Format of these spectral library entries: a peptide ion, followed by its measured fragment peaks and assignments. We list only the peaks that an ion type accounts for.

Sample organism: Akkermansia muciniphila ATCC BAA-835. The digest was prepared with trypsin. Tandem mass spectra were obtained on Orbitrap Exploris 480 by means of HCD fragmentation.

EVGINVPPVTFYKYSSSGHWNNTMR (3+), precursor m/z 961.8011
• 143.12 : 48 int GI-CO
• 171.11 : 22 int GI
• 175.12 : 23 y1
• 186.12 : 30 int NV-CO
• 201.12 : 75 a2
• 211.11 : 47 b2-H2O
• 214.12 : 26 int NV
• 228.13 : 19 int IN
• 229.12 : 29 b2
• 268.13 : 34 b3-H2O
• 285.16 : 92 int GIN
• 286.14 : 84 b3
• 294.18 : 28 int VPP
• 371.23 : 36 a4
• 381.21 : 49 b4-H2O
• 384.22 : 38 int VGIN
• 395.23 : 21 int PPVT
• 399.23 : 24 b4
• 495.26 : 47 b5-H2O
• 496.24 : 40 b5-NH3
• 513.27 : 58 b5
• 542.30 : 18 int PPVTF
• 584.34 : 25 a6
• 594.33 : 75 b6-H2O
• 612.34 : 57 b6
• 635.29 : 18 y5
• 705.36 : 23 int PPVTFY
• 821.37 : 28 y6
• 989.95 : 30 y16²⁺
• 1015.45 : 18 y8
• 1088.02 : 90 y18²⁺
• 1102.49 : 18 y9
• 1127.54 : 47 y19-H2O²⁺
• 1128.03 : 73 y19-NH3²⁺
• 1136.54 : 999 y19²⁺
• 1186.07 : 57 y20²⁺
• 1189.51 : 22 y10
• 1234.58 : 15 y21-NH3²⁺
• 1243.09 : 83 y21²⁺
• 1276.55 : 48 y11
• 1328.15 : 31 y23²⁺
• 1439.62 : 48 y12
• 1567.71 : 22 y13
• 1730.77 : 15 y14
ID confidence: 0.99

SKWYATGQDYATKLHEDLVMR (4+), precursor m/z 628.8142
• 101.07 : 197 Q immonium
• 136.08 : 695 Y immonium
• 159.09 : 365 W immonium
• 173.09 : 108 int AT
• 175.12 : 143 y1
• 186.09 : 142 int GQ
• 198.12 : 124 b2-H2O
• 207.11 : 184 int YA-CO
• 216.13 : 684 b2
• 230.15 : 112 int TK
• 235.11 : 165 int YA
• 301.11 : 115 int GQD
• 322.16 : 449 int WY-CO
• 350.15 : 235 int WY
• 384.20 : 99 b3-H2O
• 402.16 : 109 int TGQD
• 402.22 : 319 b3
• 405.23 : 130 y3
• 421.19 : 142 int WYA
• 450.22 : 262 y7²⁺
• 492.59 : 158 y12³⁺
• 506.77 : 133 y8²⁺
• 518.31 : 338 y4
• 565.28 : 251 b4
• 570.81 : 214 y9²⁺
• 592.63 : 90 y15³⁺
• 621.34 : 644 y10²⁺
• 626.31 : 164 y16³⁺
• 633.34 : 304 y5
• 636.32 : 244 b5
• 647.85 : 89 y11-H2O²⁺
• 649.99 : 94 y17³⁺
• 656.86 : 910 y11²⁺
• 704.35 : 93 y18³⁺
• 737.36 : 173 b6
• 738.39 : 786 y12²⁺
• 762.38 : 492 y6
• 786.90 : 124 y13-H2O²⁺
• 795.90 : 999 y13²⁺
• 851.42 : 136 y14-NH3²⁺
• 859.93 : 133 y14²⁺
• 879.93 : 185 y15-NH3²⁺
• 888.44 : 528 y15²⁺
• 899.44 : 713 y7
• 930.45 : 116 y16-NH3²⁺
• 938.97 : 480 y16²⁺
• 965.97 : 185 y17-NH3²⁺
• 974.48 : 577 y17²⁺
• 1012.52 : 508 y8
• 1037.47 : 216 b9
• 1056.02 : 157 y18²⁺
• 1140.63 : 122 y9
• 1241.67 : 103 y10
ID confidence: 0.99

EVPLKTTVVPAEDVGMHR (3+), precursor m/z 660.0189
• 110.07 : 37 H immonium
• 141.10 : 84 int PA-CO
• 169.10 : 101 int PA
• 175.12 : 172 y1
• 183.15 : 77 int PL-CO
• 201.12 : 393 a2
• 211.11 : 44 b2-H2O
• 211.14 : 61 int PL
• 229.12 : 101 b2
• 298.14 : 69 int PAE
• 339.24 : 98 int PLK
• 413.17 : 136 int PAED
• 457.71 : 37 y8²⁺
• 497.23 : 48 y9-H2O²⁺
• 500.24 : 267 y4
• 506.24 : 734 y9²⁺
• 555.77 : 55 y10²⁺
• 583.98 : 69 y16³⁺
• 599.31 : 216 y5
• 640.40 : 248 int PLKTTV
• 714.34 : 224 y6
• 751.44 : 47 b7-H2O
• 769.45 : 54 b7
• 770.41 : 57 y14²⁺
• 843.38 : 278 y7
• 850.51 : 79 b8-H2O
• 868.52 : 178 b8
• 875.47 : 80 y16²⁺
• 914.42 : 282 y8
• 1011.47 : 999 y9
• 1110.54 : 73 y10
ID confidence: 0.99